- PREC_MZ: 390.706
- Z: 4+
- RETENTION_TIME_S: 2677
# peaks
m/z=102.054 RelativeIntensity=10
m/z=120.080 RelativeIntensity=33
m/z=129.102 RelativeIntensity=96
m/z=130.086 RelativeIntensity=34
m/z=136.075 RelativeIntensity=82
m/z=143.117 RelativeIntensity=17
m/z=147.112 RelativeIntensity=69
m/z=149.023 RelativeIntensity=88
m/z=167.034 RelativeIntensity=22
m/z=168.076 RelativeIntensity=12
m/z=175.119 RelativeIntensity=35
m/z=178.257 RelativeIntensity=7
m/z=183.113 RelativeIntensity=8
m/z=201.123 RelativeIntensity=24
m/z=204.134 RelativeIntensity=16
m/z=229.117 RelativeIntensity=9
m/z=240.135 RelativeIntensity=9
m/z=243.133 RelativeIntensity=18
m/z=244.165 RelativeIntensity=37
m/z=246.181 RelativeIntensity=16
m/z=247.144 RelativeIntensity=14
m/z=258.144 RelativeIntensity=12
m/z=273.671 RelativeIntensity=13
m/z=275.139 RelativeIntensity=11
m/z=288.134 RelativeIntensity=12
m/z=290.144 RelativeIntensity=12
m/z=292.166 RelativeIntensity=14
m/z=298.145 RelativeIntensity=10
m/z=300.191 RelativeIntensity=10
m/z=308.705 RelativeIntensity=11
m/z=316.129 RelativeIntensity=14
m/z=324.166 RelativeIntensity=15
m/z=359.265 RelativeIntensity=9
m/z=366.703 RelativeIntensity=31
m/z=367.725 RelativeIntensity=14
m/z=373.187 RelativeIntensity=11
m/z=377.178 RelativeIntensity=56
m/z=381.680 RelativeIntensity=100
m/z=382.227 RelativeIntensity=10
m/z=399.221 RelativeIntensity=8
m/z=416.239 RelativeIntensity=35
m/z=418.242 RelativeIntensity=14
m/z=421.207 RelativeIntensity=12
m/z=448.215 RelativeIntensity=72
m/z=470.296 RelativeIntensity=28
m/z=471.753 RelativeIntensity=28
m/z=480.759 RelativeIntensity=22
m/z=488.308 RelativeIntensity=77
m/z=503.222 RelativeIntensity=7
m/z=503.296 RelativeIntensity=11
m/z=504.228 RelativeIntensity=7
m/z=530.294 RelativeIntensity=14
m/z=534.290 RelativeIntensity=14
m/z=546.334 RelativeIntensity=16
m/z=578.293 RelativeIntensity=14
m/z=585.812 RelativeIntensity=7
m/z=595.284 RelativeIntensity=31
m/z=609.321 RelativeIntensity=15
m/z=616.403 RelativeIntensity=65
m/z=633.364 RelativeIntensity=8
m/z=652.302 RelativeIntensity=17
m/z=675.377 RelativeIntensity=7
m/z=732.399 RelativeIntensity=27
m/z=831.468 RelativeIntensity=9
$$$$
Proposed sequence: VGGASEVEVGEKKDR (confidence 0.99)
PTMs: none
Formula: C64H110N20O25
Bonds covered: 9 of 14
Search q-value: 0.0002
Neutral mass: 1558.795 Da
Residues the ladder does not order: V1-E6
Identified fragments:
mz,ion
175.119,y1
290.144,y2
418.242,y3
546.334,y4
273.671,y4(2+)
675.377,y5
732.399,y6
366.703,y6(2+)
831.468,y7
416.239,y7(2+)
480.759,y8(2+)
530.294,y9(2+)
471.753,y8-H2O(2+)
585.812,y10-H2O(2+)
129.102,a2
102.054,immonium E

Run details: Sample details: organism: Saccharomyces cerevisiae. The digesting enzyme was trypsin. Peptide fragmentation: HCD.